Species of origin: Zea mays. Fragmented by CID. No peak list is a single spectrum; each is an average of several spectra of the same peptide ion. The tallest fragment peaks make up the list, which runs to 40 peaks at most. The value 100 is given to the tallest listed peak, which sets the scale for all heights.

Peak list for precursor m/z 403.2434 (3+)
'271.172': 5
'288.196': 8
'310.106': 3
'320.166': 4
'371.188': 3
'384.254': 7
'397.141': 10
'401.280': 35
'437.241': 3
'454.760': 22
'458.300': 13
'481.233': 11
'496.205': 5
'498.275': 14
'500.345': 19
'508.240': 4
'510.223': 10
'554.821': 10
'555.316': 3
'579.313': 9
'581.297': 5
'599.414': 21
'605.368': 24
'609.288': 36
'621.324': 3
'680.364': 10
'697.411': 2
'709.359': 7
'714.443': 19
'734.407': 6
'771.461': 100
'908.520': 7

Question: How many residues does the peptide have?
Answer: Residue count: 11.

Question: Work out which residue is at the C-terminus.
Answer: R, that is, arginine.

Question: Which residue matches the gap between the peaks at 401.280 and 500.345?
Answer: gap=99.065; residue=valine (V); residue mass=99.068

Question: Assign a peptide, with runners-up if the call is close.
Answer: VLSHGDVVLIR (confidence 99%)

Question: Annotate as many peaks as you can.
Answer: y7 771.46; b6 609.29; y3 401.28; y8++ 454.76; y5 599.41; y4 500.35; y6 714.44; y9++ 498.28; SHGD internal 397.14; y10++ 554.82; y2 288.20; y8 908.52; y3-NH3 384.25; y2-NH3 271.17; a6 581.30; GDVV internal 371.19; y10++ 13C 555.32; HGD internal 310.11; b4 437.24; y6-NH3 697.41

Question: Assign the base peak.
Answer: At m/z 771.461 the ion is y7, which denotes the last 7 residues (GDVVLIR), charge 1+.

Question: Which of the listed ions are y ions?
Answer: y2, y3, y4, y5, y6, y7, y8, y9 and y10.

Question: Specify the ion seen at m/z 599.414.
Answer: The peak at m/z 599.414 is assigned to y5, which represents the last 5 residues (VVLIR), charge 1+.